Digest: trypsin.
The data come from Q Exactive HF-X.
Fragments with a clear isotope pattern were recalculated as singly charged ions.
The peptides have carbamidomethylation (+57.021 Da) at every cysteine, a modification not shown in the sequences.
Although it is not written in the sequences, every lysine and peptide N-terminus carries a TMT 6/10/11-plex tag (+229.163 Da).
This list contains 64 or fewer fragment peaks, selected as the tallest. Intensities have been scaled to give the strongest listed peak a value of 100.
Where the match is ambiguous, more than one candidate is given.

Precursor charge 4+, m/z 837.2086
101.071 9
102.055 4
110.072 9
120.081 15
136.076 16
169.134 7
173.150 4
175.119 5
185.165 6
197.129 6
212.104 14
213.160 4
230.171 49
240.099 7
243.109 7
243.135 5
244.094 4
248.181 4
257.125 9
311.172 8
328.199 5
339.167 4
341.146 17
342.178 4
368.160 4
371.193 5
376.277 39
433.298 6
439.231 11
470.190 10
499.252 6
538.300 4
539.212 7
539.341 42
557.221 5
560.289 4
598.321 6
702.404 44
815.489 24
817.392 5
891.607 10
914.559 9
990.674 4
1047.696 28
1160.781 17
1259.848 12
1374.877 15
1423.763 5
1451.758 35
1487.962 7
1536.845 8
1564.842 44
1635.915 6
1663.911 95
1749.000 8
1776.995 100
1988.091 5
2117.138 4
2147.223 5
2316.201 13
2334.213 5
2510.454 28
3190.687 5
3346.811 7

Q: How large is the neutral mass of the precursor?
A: 3344.805 Da = 4 × (m/z − 1.00728).

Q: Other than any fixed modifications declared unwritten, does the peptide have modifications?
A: Nope.

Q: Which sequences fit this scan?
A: NSEEQYNKIVIPNEESVVIYYK (very high, 99%)

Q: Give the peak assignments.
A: 101.07 = imm. Q | 102.06 = imm. E | 136.08 = imm. Y | 185.17 = internal-IV-28 | 212.10 = internal-PN | 213.16 = internal-IV | 230.17 = intact tag | 244.09 = internal-NE | 341.15 = internal-PNE | 376.28 = y1 | 470.19 = internal-PNEE | 539.34 = y2 | 557.22 = internal-PNEES | 560.29 = b3 | 702.40 = y3 | 815.49 = y4 | 817.39 = b5 | 914.56 = y5 | 1423.76 = a8 | 1451.76 = b8 | 1536.85 = a9 | 1564.84 = b9 | 1635.92 = a10 | 1663.91 = b10 | 1749.00 = a11 | 1777.00 = b11 | 1988.09 = b13 | 2117.14 = b14 | 2316.20 = b16-17

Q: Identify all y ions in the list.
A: y1, y2, y3, y4 and y5.

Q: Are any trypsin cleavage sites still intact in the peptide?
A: n = 1; after K8.